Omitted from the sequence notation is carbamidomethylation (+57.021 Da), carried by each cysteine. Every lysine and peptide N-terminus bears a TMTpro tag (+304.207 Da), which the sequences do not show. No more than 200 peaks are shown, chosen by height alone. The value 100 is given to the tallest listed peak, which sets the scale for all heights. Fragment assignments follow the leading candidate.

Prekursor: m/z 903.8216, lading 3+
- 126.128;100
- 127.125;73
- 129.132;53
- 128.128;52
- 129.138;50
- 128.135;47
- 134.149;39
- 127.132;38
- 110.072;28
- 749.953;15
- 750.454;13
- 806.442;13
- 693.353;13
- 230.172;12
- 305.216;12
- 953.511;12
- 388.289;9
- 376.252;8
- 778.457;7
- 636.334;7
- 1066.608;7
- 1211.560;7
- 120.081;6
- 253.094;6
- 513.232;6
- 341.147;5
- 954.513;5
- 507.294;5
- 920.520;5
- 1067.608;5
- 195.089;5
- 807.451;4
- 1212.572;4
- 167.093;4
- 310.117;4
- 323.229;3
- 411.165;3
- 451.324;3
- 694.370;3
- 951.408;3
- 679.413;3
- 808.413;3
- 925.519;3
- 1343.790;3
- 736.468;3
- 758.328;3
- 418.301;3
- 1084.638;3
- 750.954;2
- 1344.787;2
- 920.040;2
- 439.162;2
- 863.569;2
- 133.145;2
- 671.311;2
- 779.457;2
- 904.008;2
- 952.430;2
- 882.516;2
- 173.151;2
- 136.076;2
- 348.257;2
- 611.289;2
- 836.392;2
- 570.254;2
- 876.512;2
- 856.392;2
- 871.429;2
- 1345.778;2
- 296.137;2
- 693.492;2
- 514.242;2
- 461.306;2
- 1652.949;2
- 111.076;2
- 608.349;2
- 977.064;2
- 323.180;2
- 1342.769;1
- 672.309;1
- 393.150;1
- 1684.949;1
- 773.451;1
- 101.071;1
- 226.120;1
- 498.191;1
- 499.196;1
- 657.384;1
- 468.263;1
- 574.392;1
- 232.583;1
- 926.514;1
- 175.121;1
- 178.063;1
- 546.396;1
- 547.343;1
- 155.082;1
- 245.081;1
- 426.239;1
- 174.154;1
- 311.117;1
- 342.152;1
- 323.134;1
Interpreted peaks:
- y4, 513.232
- y5, 570.254
- y6, 671.311
- y7, 758.328
- y8, 871.429
- y12, 1211.560
- b1, 376.252
- b2, 507.294
- b3, 636.334
- b4, 693.353
- b5, 806.442
- b6, 953.511
- b7, 1066.608
- b8++, 749.953
- b10, 1652.949
- a1, 348.257
- a3, 608.349
- a6, 925.519
- int PG, 155.082
- int GH-CO, 167.093
- int GH, 195.089
- int PGA, 226.120
- int HD, 253.094
- int TGH, 296.137
- int GHD, 310.117
- int PGAD, 341.147
- int TGHD, 411.165
- int GHDE, 439.162
- int IK, 546.396
- Imm-H, 110.072
- Imm-F, 120.081
- intact tag, 305.216
- reporter, 126.128
- reporter, 127.125
- reporter, 127.132
- reporter, 128.128
- reporter, 128.135
- reporter, 129.132
- reporter, 129.138
- reporter, 133.145
- reporter, 134.149
- Imm-H iso1, 111.076
- int GHD iso1, 311.117
- int PGAD iso1, 342.152
- y6 iso1, 672.309
- b8++ iso1, 750.454
- b8++ iso2, 750.954
- b5 iso1, 807.451
- a6 iso1, 926.514
- b6 iso1, 954.513
- b7 iso1, 1067.608
- y12 iso1, 1212.572
Best match: AMEGIFIKPGADLSTGHDEL
Match probability: 99%
Modifications: only the fixed ones
Formula: C108[13C]14H195N25[15N]4O37S
Calculated monoisotopic mass: 2708.4340 Da
Mass error: +3.3 ppm
Intensity explained: 85%
Bond coverage: 14 of 19
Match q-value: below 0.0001
Source protein: Stromal cell-derived factor 2-like protein 1 (Sdf2l1, Q9ESP1)
Position in protein: 202-221
Stretches of unproven order: P9-G10, A11-D12, H17-L20

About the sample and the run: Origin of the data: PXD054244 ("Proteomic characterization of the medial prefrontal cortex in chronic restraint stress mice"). Source organism: Mus musculus. Protease used: trypsin. Note that the instrument was Orbitrap Fusion Lumos.